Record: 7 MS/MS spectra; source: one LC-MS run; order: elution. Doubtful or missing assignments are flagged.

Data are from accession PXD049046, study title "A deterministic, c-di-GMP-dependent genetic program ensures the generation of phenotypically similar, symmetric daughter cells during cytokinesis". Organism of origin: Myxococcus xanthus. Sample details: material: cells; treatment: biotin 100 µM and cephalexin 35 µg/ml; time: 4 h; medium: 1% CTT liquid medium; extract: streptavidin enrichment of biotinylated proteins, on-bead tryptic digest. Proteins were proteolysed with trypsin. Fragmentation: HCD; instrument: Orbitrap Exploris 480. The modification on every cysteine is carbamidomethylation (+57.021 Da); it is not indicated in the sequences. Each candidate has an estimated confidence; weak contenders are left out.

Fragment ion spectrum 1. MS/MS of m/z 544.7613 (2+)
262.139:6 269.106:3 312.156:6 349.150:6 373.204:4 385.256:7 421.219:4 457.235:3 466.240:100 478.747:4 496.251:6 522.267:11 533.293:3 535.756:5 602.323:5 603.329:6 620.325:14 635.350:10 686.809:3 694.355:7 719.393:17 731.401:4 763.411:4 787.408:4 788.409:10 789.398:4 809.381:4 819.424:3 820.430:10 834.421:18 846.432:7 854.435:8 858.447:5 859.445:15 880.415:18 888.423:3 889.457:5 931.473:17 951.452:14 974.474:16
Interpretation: HAADLENYR - 90%
Mods: none; Error: +3.1 ppm; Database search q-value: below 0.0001; From protein: Protein GrpE (grpE, P95333); Stretches of unproven order: L5-R9
Ions assigned:
535.756 → p-H2O++
694.355 → y5
809.381 → y6
880.415 → y7
951.452 → y8

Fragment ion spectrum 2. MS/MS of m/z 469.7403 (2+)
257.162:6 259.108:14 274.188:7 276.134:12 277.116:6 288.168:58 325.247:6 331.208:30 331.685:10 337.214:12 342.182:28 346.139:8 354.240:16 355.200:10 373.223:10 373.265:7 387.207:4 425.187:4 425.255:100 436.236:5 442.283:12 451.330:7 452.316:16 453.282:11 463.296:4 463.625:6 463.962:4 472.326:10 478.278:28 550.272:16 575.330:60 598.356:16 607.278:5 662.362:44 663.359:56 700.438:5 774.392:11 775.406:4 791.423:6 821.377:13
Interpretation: EFSPFGVR - 99%
Mods: none; Error: +0.3 ppm; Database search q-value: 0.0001; Stretches of unproven order: E1-F2, V7-R8
Ions assigned:
257.162 → y2-NH3
259.108 → b2-H2O
274.188 → y2
277.116 → b2
288.168 → y5++
331.208 → y3
331.685 → y6++
346.139 → b3-H2O
478.278 → y4
575.330 → y5
662.362 → y6
791.423 → y7-H2O

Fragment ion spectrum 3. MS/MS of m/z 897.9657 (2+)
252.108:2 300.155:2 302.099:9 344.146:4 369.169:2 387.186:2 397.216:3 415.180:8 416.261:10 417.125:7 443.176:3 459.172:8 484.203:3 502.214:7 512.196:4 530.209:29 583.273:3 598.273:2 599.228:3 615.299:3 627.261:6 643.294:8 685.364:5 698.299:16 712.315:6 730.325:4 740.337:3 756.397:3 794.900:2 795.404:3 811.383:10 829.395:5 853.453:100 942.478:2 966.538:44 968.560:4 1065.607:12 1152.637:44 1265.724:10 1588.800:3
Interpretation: DIDDAISVLPAGPDGALR - 99%
Mods: none; Error: +0.5 ppm; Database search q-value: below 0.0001; Stretches of unproven order: D1-D3, G12-D14, G15-R18
Ions assigned:
300.155 → internal DAI
302.099 → internal DDA
344.146 → b3
387.186 → internal DAIS
415.180 → internal IDDA
416.261 → y4
459.172 → b4
502.214 → a5
512.196 → b5-H2O
530.209 → b5
615.299 → a6
643.294 → b6
685.364 → y7
712.315 → b7-H2O
730.325 → b7
756.397 → y8
811.383 → b8-H2O
829.395 → b8
853.453 → y9
942.478 → b9
966.538 → y10
1065.607 → y11
1152.637 → y12
1265.724 → y13

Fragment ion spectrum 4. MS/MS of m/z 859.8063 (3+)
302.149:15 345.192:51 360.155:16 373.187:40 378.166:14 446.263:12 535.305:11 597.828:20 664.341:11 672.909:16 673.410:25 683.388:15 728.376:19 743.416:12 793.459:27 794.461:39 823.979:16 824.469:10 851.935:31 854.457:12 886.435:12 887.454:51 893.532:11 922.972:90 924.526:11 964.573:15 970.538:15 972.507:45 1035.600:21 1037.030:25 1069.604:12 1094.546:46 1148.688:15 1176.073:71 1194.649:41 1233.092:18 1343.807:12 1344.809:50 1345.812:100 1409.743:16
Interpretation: TPVFQAVLNVVNTPTVDVAHQSLK - 90%
Mods: none; Error: +0.3 ppm; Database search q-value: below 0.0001; From protein: Non-ribosomal peptide synthetase/polyketide synthase (MXAN_3779, Q1D5W2); Stretches of unproven order: T1-V7, L8-N9, N12-T13, P14-V18, A19-K24
Ions assigned:
597.828 → y11++
683.388 → y6
743.416 → b7
970.538 → b9
1069.604 → b10
1194.649 → y11
1409.743 → y13
Looks chimeric with: APGFPVLAAVPHIIEGK (2+), giving b4 373.187, y4 446.263, y7 793.459, b9 824.469, y13 1343.807

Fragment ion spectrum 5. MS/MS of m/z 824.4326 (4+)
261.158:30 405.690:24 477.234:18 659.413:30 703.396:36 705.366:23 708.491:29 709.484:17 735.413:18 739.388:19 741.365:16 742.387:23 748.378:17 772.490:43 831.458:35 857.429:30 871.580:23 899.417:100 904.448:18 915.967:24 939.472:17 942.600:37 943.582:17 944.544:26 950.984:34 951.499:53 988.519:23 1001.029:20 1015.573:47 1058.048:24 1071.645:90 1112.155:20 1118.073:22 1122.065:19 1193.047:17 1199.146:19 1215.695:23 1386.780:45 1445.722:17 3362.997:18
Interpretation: RAEPASESAPGTVLDIEGDALTVALQGGDLTLK - 60% / something else - 40%
Ions assigned:
405.690 → b8-H2O++
703.396 → y7
741.365 → b7
831.458 → y8
899.417 → b9
944.544 → y9
1015.573 → y10
1215.695 → y12

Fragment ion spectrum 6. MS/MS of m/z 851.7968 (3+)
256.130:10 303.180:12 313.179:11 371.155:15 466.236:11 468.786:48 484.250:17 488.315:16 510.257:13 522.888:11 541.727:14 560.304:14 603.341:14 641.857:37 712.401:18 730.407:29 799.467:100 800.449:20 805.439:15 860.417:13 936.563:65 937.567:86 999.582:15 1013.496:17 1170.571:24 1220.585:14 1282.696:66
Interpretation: IAFDLPDTLTAIPGESLPVDITVR - 90%
Mods: none; Error: -2.0 ppm; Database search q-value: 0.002; Stretches of unproven order: I1-L5, P6-I12, P13-E15, S16-L17, P18-V19, I21-R24
Ions assigned:
371.155 → internal PGES
488.315 → y4
560.304 → b5
603.341 → y5
641.857 → y12++
799.467 → y7
999.582 → y9
1282.696 → y12

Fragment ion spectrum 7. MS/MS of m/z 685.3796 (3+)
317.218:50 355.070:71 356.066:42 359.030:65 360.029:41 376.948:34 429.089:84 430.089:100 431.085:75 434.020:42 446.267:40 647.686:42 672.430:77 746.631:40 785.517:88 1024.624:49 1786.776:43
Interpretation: IEVGEPSVEDTILILEGLK - 60% / something else - 40%
Ions assigned:
317.218 → y3
446.267 → y4
647.686 → y18+++
672.430 → y6
785.517 → y7